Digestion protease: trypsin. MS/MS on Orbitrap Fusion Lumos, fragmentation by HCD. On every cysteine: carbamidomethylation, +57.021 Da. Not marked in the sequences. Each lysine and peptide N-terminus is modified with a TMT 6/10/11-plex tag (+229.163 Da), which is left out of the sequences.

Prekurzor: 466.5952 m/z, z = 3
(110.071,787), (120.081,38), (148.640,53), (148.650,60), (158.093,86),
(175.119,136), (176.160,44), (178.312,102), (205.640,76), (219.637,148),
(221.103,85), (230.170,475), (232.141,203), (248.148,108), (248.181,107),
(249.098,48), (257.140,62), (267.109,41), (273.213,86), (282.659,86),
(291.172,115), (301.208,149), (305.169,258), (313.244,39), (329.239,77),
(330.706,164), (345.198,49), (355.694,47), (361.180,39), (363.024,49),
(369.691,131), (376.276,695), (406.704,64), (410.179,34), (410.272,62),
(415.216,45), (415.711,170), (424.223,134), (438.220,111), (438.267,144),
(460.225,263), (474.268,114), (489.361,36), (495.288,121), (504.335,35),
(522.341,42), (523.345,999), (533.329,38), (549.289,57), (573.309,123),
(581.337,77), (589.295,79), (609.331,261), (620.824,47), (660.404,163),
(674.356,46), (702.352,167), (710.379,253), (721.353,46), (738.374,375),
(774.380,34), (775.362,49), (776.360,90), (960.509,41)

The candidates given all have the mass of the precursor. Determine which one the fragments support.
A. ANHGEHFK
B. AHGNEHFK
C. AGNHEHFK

Which one? B, AHGNEHFK. Count the b and y ions that match: 11 for A, 16 for B and 11 for C.

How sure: 0.99
Assignments:
y1: 376.276
y2: 523.345
y3: 660.404
y3^2: 330.706
y6: 960.509
y7^2: 549.289
b1: 301.208
b2: 438.267
b2^2: 219.637
b3: 495.288
b3^2: 248.148
b4: 609.331
b4^2: 305.169
b5: 738.374
b5^2: 369.691
b6^2: 438.220
b5-17: 721.353
b5-17^2: 361.180
a1: 273.213
a2: 410.272
a4: 581.337
a5: 710.379
int(EH-18): 249.098
int(EH): 267.109
imm H: 110.071
imm F: 120.081
intact tag: 230.170